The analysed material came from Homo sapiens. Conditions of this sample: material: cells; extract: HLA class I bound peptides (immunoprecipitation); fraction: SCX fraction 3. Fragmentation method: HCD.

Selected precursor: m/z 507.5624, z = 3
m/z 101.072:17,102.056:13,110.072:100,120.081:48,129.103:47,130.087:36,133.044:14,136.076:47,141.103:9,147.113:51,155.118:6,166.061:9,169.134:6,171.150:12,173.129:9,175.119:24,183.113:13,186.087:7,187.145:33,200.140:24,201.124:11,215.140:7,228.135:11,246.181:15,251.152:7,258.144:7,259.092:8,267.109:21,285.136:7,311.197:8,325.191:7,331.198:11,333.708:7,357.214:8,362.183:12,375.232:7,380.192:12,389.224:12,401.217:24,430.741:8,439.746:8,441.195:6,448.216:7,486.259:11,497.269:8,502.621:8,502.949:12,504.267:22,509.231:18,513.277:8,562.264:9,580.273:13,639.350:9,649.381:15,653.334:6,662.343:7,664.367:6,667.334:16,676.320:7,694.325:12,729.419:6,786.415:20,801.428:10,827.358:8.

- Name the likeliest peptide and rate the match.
  HELQ[+0.9840]ANC[+57.0215]YEEVK
Est. probability: 0.99

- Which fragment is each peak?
  immonium E = 102.056, immonium H = 110.072, y1-H2O = 129.103, y1-NH3 = 130.087, immonium C(cam) = 133.044, immonium Y = 136.076, y1 = 147.113, int(AN) = 186.087, y2 = 246.181, int(EE) = 259.092, b2 = 267.109, y3-H2O = 357.214, b3-H2O = 362.183, b3 = 380.192, y4-H2O = 486.259, y4 = 504.267, b4 = 509.231, b5-H2O = 562.264, b5 = 580.273, y5 = 667.334, b6 = 694.325, y6 = 827.358

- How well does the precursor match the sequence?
  Error +2.7 ppm vs. calculated m/z 507.5610.

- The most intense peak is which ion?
  Ion immonium H is the peak at m/z 110.072: the immonium ion of histidine.